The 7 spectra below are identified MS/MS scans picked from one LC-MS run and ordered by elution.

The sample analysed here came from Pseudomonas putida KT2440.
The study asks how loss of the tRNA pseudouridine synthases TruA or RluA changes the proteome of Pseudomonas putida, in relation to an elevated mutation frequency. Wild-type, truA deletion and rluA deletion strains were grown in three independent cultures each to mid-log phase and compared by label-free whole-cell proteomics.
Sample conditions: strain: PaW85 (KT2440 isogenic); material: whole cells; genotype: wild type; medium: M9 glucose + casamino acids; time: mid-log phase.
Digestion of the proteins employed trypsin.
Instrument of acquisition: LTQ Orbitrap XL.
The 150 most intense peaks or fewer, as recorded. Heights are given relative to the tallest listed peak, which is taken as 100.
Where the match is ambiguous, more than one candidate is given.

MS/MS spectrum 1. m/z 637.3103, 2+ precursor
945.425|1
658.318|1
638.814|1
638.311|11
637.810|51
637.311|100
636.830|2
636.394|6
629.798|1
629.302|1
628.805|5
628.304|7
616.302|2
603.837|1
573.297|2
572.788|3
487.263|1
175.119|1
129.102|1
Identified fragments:
| m/z | ion |
|---|---|
| 175.119 | y1 |
| 487.263 | y5 |
| 572.788 | y11^2 |
| 616.302 | y6 |
| 628.304 | prec-H2O^2 |
| 628.805 | prec-H2O^2+i |
| 629.302 | prec-H2O^2+2i |
| 629.798 | prec-H2O^2+3i |
| 637.311 | prec^2 |
| 637.810 | prec^2+i |
| 638.311 | prec^2+2i |
| 638.814 | prec^2+3i |
| 658.318 | b6 |
| 945.425 | b9 |
Likeliest peptide: ELGSRDESAGPR
How sure: 0.90
Modifications: none
Precursor error: +0.2 ppm
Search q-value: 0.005

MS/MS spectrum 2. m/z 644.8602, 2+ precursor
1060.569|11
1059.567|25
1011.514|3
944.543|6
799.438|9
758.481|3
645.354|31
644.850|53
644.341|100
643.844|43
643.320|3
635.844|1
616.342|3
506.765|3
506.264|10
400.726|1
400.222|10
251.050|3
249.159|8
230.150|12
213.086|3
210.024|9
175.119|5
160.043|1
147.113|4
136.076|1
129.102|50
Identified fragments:
| m/z | ion |
|---|---|
| 129.102 | y1-H2O |
| 147.113 | y1 |
| 230.150 | b2 |
| 400.222 | int. IQAS |
| 506.264 | b10-H2O^2 |
| 506.765 | b10-H2O^2+i |
| 758.481 | y7 |
| 944.543 | y9 |
| 1011.514 | b10-H2O |
| 1059.567 | y10 |
| 1060.569 | y10+i |
Likeliest peptide: TKDGEVIQASLK
How sure: 0.90
Modifications: none
Precursor error: +1.9 ppm
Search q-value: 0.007

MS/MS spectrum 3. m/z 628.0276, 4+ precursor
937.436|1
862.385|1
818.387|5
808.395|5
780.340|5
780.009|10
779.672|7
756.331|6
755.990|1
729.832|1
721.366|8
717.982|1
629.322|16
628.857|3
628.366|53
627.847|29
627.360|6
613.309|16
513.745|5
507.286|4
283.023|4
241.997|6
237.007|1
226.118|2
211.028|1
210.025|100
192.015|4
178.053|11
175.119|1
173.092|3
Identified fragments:
| m/z | ion |
|---|---|
| 173.092 | b2 |
| 175.119 | y1 |
| 226.118 | b3-H2O |
| 513.745 | y9^2 |
| 729.832 | y13^2 |
| 755.990 | y19^3 |
| 779.672 | y20^3 |
| 780.009 | y20^3+i |
| 780.340 | y20^3+2i |
| 818.387 | y7 |
| 862.385 | y15^2 |
| 937.436 | y8-H2O |
Likeliest peptide: ATADYYTHQVSMDAHGAHQSYR
How sure: 0.90
Modifications: none
Precursor error: -2.5 ppm
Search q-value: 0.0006

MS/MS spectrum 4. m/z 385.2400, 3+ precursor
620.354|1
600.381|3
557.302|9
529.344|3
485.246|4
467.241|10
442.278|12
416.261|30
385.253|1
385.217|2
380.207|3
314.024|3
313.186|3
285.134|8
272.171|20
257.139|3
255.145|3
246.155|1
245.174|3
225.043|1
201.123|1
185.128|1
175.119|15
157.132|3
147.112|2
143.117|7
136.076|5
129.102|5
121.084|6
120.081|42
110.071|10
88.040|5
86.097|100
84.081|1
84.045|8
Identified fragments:
| m/z | ion |
|---|---|
| 84.045 | imm Q-NH3 |
| 86.097 | imm L/I |
| 143.117 | a2 |
| 157.132 | int. IA-CO |
| 175.119 | y1 |
| 185.128 | int. IA |
| 246.155 | y2 |
| 313.186 | int. QAL |
| 416.261 | y4 |
| 529.344 | y5 |
| 600.381 | y6 |
Likeliest peptide: IGIAAQALGIAR
How sure: 0.90
Modifications: none
Precursor error: +0.2 ppm
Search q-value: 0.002
Likely co-fragmented peptide: HFLSLDGLPR, charge 3, m/z 385.55; its peaks: y2 272.171, b2 285.134, y3 385.253, y4 442.278, b4 485.246, y5 557.302

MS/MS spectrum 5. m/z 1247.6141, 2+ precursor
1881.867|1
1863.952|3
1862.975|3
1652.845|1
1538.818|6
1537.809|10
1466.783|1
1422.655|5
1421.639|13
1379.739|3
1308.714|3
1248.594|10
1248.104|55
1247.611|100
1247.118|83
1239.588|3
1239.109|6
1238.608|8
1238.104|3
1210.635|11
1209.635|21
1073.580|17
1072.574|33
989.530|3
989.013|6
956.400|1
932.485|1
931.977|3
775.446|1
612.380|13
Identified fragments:
| m/z | ion |
|---|---|
| 612.380 | y5 |
| 775.446 | y6 |
| 931.977 | y17^2 |
| 932.485 | y17^2+i |
| 956.400 | b9 |
| 989.013 | y18^2 |
| 1072.574 | y9 |
| 1073.580 | y9+i |
| 1209.635 | y10 |
| 1210.635 | y10+i |
| 1238.104 | prec-H2O^2 |
| 1238.608 | prec-NH3^2 |
| 1239.109 | prec-NH3^2+i |
| 1247.118 | prec^2 |
| 1247.611 | prec^2+i |
| 1248.104 | prec^2+2i |
| 1308.714 | y11 |
| 1379.739 | y12 |
| 1421.639 | b14 |
| 1466.783 | y13 |
| 1537.809 | y14 |
| 1538.818 | y14+i |
| 1652.845 | y15 |
| 1862.975 | y17 |
| 1881.867 | b18 |
Likeliest peptide: VMNGDNPLDASAVHPEAYPLVQR as its M+1 isotope
How sure: 0.90
Modifications: none

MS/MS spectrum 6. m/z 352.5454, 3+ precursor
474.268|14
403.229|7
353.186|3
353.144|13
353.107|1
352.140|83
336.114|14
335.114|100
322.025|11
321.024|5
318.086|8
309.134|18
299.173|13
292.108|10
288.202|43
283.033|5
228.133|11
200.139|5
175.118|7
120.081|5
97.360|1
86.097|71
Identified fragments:
| m/z | ion |
|---|---|
| 86.097 | imm L/I |
| 175.118 | y1 |
| 200.139 | a2 |
| 228.133 | b2 |
| 288.202 | y2 |
| 299.173 | b3 |
| 403.229 | y3 |
| 474.268 | y4 |
Likeliest peptide: NLAVAIADLR
How sure: 0.99
Modifications: none
Precursor error: +0.8 ppm
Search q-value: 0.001

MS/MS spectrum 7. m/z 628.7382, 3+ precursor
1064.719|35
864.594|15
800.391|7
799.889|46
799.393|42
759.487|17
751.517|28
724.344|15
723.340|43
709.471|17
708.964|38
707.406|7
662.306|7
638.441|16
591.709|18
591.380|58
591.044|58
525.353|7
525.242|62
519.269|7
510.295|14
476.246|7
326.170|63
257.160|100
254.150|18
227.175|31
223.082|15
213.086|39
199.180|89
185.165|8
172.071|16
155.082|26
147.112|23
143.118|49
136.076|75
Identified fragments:
| m/z | ion |
|---|---|
| 147.112 | y1 |
| 525.353 | y4 |
| 591.044 | y17^3 |
| 591.380 | y17^3+i |
| 591.709 | y17^3+2i |
| 638.441 | y5 |
| 707.406 | b8 |
| 708.964 | y13^2 |
| 709.471 | y13^2+i |
| 751.517 | y6 |
| 759.487 | y14^2 |
| 864.594 | y7 |
| 1064.719 | y9 |
Likeliest peptide: IPGVTPAAISLLLIHLKK
How sure: 0.99
Modifications: none
Precursor error: -2.3 ppm
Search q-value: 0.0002